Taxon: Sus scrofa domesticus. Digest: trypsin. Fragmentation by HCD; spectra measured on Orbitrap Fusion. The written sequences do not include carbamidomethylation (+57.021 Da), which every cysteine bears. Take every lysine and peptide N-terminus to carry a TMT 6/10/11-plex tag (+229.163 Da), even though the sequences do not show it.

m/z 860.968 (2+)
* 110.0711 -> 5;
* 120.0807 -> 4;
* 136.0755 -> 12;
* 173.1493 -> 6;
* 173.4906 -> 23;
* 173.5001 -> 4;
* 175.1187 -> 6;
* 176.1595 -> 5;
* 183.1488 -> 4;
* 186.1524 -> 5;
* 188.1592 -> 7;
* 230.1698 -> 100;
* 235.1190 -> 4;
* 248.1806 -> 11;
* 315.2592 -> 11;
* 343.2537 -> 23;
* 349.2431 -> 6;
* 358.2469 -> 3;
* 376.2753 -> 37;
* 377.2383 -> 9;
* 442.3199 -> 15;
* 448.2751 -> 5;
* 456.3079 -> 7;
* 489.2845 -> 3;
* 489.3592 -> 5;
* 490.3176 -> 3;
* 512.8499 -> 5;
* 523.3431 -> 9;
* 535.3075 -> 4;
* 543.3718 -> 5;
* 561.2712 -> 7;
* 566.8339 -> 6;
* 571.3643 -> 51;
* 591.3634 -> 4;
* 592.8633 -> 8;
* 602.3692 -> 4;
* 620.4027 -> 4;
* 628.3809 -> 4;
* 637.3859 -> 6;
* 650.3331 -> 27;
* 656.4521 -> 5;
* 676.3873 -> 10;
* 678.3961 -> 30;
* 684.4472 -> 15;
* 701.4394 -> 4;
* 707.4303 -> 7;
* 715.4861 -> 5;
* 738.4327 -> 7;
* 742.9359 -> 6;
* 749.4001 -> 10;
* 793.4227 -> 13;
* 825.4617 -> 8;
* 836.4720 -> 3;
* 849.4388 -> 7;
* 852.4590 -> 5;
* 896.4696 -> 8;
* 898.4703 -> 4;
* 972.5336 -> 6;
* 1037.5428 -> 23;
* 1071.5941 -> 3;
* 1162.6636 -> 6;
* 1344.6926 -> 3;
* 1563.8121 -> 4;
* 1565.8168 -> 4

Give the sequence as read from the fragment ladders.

At charge 2+, a precursor m/z of 860.968 gives a neutral mass of 1719.921 Da.

Take water plus a proton (19.018) as the start and read the y series from the C-terminus:
y1 376.2753: +357.2575 = K(+229.16)
y2 523.3431: +147.0678 = F
y3 637.3859: +114.0428 = N
y4 738.4327: +101.0468 = T
y5 825.4617: +87.0290 = S
y6 972.5336: +147.0719 = F
y7 1071.5941: +99.0605 = V
y 1344.6926: +273.0985 = a gap that could be C(+57.02) + L/I, or S + W
Spacing between the final y ion and MH+: 376.24 = F with the terminal +229.16

The b-ion series, read from the N-terminus, with a start of 1.007 (one proton):
b1 377.2383: +376.2310 = F with the terminal +229.16
b2 448.2751: +71.0368 = A
b3 535.3075: +87.0324 = S
b4 650.3331: +115.0256 = D
b5 749.4001: +99.0670 = V
b6 896.4696: +147.0695 = F

Sequence matched: FASDVFSTNFK (theoretical mass 1719.924 Da).

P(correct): 99%
Fragment annotation:
| m/z | ion |
|---|---|
| 120.0807 | F immonium |
| 230.1698 | cleaved tag |
| 349.2431 | a1 |
| 376.2753 | y1 |
| 377.2383 | b1 |
| 448.2751 | b2 |
| 523.3431 | y2 |
| 535.3075 | b3 |
| 637.3859 | y3 |
| 650.3331 | b4 |
| 738.4327 | y4 |
| 749.4001 | b5 |
| 825.4617 | y5 |
| 852.4590 | parent-NH3++ |
| 896.4696 | b6 |
| 972.5336 | y6 |
| 1071.5941 | y7 |
| 1344.6926 | y10 |